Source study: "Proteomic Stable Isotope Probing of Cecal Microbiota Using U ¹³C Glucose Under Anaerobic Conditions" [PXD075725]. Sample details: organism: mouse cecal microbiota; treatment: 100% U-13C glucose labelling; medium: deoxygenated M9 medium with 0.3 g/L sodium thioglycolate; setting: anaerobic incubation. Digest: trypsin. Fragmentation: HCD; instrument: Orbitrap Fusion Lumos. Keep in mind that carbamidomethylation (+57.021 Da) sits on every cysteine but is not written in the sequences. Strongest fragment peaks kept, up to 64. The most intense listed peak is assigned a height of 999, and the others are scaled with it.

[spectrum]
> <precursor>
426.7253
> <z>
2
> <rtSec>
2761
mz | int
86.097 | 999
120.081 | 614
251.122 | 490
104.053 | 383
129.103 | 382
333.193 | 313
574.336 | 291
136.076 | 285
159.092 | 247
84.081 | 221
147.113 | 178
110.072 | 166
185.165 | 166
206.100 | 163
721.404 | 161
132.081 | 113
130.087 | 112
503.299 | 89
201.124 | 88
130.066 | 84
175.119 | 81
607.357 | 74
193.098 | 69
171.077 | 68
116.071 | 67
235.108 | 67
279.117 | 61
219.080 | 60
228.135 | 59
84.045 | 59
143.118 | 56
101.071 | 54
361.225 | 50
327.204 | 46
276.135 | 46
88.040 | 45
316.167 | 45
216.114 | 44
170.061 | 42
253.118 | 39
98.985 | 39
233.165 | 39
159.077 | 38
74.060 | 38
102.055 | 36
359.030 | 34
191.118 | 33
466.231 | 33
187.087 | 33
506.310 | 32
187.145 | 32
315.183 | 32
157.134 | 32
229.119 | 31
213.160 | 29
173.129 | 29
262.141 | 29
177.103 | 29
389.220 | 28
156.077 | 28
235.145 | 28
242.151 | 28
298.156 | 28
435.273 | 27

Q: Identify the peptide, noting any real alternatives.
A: MFAGIWK
Estimated confidence: 99%

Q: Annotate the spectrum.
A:
147.113 → y1
333.193 → y2
503.299 → y4
574.336 → y5
721.404 → y6
279.117 → b2
129.103 → y1-H2O
130.087 → y1-NH3
315.183 → y2-H2O
316.167 → y2-NH3
251.122 → a2
242.151 → internal AGI
276.135 → internal FAG
389.220 → internal FAGI
84.081 → imm K-NH3
86.097 → imm L/I
104.053 → imm M
120.081 → imm F
159.092 → imm W

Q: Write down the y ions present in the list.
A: y1, y2, y4, y5 and y6.

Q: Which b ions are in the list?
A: b2.